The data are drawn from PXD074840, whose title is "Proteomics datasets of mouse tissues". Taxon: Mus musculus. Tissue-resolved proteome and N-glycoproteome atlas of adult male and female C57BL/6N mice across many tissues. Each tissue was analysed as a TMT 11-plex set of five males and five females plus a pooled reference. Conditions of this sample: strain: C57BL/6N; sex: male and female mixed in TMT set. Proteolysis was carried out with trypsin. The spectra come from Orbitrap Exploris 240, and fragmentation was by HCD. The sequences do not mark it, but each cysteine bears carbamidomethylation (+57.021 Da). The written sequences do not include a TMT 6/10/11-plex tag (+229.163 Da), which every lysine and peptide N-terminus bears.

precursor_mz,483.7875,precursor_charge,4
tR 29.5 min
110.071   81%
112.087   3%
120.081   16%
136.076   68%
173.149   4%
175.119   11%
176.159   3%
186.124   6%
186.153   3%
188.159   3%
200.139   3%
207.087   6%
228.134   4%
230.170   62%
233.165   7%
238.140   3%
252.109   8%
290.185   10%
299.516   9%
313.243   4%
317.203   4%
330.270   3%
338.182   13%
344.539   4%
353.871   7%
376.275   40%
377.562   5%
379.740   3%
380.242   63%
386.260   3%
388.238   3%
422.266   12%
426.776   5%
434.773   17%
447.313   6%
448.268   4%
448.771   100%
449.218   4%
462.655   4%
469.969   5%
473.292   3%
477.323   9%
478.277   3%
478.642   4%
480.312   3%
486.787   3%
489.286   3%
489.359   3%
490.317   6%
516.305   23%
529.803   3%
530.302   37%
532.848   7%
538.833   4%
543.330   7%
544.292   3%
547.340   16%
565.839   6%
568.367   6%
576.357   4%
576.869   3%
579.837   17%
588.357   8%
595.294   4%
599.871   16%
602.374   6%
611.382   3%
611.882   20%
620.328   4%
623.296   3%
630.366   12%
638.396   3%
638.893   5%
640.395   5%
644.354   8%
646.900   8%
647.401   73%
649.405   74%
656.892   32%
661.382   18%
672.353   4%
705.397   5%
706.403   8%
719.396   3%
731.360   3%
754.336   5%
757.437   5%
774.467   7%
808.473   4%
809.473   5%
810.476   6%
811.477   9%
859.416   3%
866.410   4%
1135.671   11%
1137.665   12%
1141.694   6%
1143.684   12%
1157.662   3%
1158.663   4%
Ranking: {"KGDHYVLNGNK": "99%"}
Modified residues: only the fixed ones
Theoretical neutral mass: 1931.1197 Da
Precursor mass error: +0.6 ppm
Explained intensity: 46%
Bonds covered: 8 of 10
From protein: Isovaleryl-CoA dehydrogenase, mitochondrial (Ivd, Q9JHI5)
Location: 184-194
Organism: Mus musculus
Fragment ions:
imm. H: 110.071
imm. Y: 136.076
internal LN-CO: 200.139
internal LN: 228.134
tag ion: 230.170
b4 3+: 299.516
b5 3+: 353.871
y1: 376.275
b3 2+: 380.242
b4 2+: 448.771
y2-NH3: 473.292
y2: 490.317
b5 2+: 530.302
y3: 547.340
b6 2+: 579.837
y4-NH3: 644.354
y4: 661.382
y5-NH3: 757.437
y5: 774.467
b6: 1158.663